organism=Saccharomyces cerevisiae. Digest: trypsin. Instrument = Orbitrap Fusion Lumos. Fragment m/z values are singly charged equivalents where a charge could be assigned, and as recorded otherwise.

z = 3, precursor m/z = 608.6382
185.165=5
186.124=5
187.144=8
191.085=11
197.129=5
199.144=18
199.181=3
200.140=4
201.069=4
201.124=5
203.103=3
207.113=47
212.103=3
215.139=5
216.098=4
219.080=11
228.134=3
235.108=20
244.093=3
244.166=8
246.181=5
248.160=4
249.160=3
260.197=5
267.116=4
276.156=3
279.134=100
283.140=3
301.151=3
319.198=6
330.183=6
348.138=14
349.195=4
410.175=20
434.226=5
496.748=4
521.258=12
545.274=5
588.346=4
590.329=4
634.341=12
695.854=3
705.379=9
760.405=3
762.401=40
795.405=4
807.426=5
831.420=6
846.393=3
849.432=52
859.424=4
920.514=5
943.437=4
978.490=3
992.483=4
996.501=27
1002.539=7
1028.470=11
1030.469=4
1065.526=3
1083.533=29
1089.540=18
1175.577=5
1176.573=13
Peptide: AYAGATISPHYDSMLVK
Estimated probability: 85%
Molecular formula: C82H126N20O25S; Error: +0.2 ppm; Matched intensity: 19%; Bonds covered: 6 of 16; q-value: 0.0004; Species: Saccharomyces cerevisiae; Termini: one end was not made by the enzyme; Order taken from the database: A1-Y2, A3-A5, T6-I7, H10-L15, V16-K17
Fragment matches:
185.165=5 [?]
186.124=5 [?]
187.144=8 [?]
191.085=11 [?]
197.129=5 [?]
199.144=18 [?]
199.181=3 [?]
200.140=4 [?]
201.069=4 [?]
201.124=5 [?]
203.103=3 [?]
207.113=47 [a2]
212.103=3 [?]
215.139=5 [?]
216.098=4 [?]
219.080=11 [?]
228.134=3 [?]
235.108=20 [b2]
244.093=3 [?]
244.166=8 [?]
246.181=5 [y2]
248.160=4 [?]
249.160=3 [?]
260.197=5 [?]
267.116=4 [?]
276.156=3 [?]
279.134=100 [?]
283.140=3 [?]
301.151=3 [?]
319.198=6 [?]
330.183=6 [?]
348.138=14 [?]
349.195=4 [?]
410.175=20 [?]
434.226=5 [?]
496.748=4 [y8²⁺]
521.258=12 [?]
545.274=5 [y9²⁺]
588.346=4 [?]
590.329=4 [?]
634.341=12 [?]
695.854=3 [y12²⁺]
705.379=9 [?]
760.405=3 [?]
762.401=40 [?]
795.405=4 [y15²⁺]
807.426=5 [?]
831.420=6 [?]
846.393=3 [?]
849.432=52 [?]
859.424=4 [?]
920.514=5 [?]
943.437=4 [?]
978.490=3 [?]
992.483=4 [y8]
996.501=27 [?]
1002.539=7 [?]
1028.470=11 [?]
1030.469=4 [?]
1065.526=3 [?]
1083.533=29 [?]
1089.540=18 [y9]
1175.577=5 [?]
1176.573=13 [y10]